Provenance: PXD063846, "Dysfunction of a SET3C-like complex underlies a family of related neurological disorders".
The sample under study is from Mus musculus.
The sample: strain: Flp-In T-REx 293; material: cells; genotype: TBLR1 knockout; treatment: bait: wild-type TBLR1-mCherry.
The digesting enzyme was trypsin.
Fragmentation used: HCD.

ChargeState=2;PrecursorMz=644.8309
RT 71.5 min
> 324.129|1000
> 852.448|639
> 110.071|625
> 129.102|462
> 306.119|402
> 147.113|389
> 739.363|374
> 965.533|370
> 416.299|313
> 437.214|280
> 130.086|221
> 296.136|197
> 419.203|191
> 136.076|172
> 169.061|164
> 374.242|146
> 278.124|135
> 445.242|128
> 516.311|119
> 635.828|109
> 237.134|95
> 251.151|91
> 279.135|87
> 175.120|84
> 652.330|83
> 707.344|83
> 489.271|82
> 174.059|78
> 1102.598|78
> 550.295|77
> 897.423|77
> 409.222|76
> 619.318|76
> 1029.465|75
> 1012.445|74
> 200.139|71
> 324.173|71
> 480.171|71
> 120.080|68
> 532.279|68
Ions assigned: 324.129 b3 | 852.448 y7 | 110.071 imm. H | 129.102 y1-H2O | 306.119 b3-H2O | 147.113 y1 | 739.363 y6 | 965.533 y8 | 437.214 b4 | 130.086 y1-NH3 | 296.136 a3 | 419.203 b4-H2O | 136.076 imm. Y | 169.061 b2-H2O | 374.242 y3 | 635.828 p-H2O 2+ | 251.151 internal HI | 652.330 y5 | 489.271 y4 | 1102.598 y9 | 550.295 b5 | 897.423 b8-H2O | 409.222 a4 | 619.318 b6-H2O | 1029.465 b9 | 1012.445 b9-NH3 | 480.171 internal SYDN | 532.279 b5-H2O
Candidate peptides:
  [+42.0106]-SGHILSYDNIK - 0.85
Elemental formula: C57H89N15O19; Precursor mass error: +1.0 ppm; Explained intensity: 83%; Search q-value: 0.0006; Protein: Nuclear receptor corepressor 1 (Ncor1, Q60974); Organism: Mus musculus; Neutral mass: 1287.647 Da; Residues whose order the peaks leave open: S1-G2